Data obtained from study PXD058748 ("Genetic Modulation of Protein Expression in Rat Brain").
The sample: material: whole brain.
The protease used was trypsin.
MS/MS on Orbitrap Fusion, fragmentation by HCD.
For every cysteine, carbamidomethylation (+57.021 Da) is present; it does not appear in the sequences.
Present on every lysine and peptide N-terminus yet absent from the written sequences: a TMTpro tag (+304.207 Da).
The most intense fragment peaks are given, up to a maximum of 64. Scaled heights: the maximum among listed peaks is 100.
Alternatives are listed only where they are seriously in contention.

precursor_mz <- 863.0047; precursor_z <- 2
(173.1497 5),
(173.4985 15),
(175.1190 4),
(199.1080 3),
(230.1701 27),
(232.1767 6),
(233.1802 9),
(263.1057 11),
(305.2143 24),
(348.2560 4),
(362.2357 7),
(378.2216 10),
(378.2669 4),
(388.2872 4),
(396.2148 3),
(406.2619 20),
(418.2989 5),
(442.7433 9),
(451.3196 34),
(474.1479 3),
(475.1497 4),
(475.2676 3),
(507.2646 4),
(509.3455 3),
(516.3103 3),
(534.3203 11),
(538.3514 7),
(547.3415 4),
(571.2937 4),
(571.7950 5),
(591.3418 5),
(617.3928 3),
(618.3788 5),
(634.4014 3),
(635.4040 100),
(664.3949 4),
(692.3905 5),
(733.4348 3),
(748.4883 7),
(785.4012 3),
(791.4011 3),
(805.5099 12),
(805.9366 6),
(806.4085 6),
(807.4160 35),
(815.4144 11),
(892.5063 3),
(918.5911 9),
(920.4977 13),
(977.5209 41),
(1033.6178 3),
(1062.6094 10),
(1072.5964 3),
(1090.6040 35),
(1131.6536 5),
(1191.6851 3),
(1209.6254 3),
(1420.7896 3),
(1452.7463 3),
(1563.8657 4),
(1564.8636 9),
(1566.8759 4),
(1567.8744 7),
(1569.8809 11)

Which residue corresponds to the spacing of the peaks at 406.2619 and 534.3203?
The difference is 128.0584, which corresponds to glutamine (Q), residue mass 128.0586.

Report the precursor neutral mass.
1723.995 Da, calculated as (m/z − 1.00728) × 2.

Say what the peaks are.
451.32,y1 +K
538.35,y2 +S
635.40,y3 +P
748.49,y4 +L
805.51,y5 +G
918.59,y6 +L
1033.62,y7 +D
1191.69,y9 +GT
406.26,b1 +T
534.32,b2 +Q
591.34,b3 +G
692.39,b4 +T
807.42,b5 +D
920.50,b6 +L
977.52,b7 +G
1090.60,b8 +L
617.39,y3-H2O
618.38,y3-NH3
516.31,b2-H2O
1072.60,b8-H2O
378.27,a1
664.39,a4
892.51,a6
1062.61,a8
305.21,tag ion

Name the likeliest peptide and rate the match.
TQGTDLGLPSK (99%)

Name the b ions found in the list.
b1, b2, b3, b4, b5, b6, b7 and b8.